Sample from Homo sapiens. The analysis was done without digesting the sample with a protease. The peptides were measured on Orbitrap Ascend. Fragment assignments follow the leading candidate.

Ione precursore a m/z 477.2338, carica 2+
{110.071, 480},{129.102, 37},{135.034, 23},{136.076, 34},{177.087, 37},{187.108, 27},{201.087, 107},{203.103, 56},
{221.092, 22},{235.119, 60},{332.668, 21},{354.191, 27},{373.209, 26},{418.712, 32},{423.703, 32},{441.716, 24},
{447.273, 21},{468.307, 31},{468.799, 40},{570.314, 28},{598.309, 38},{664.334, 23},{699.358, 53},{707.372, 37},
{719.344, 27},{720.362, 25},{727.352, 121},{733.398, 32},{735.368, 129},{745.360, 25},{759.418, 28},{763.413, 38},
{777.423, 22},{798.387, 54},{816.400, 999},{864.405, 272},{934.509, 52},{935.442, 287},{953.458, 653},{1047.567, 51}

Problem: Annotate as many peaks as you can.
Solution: y6 719.34, y7 816.40, b2 235.12, b5 664.33, b5^2 332.67, b6 735.37, b7 864.41, y2-H2O 201.09, y7-H2O 798.39, b3-H2O 373.21, b7-H2O^2 423.70, a6 707.37, prec 953.46, PRWSA internal 598.31, PRWSAE internal 727.35, immonium H 110.07

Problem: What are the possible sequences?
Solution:
1) HPRWSAEA 99%

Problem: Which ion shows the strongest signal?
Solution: m/z: 816.400 | Ion: y7 | Description: the last 7 residues (PRWSAEA), charge 1+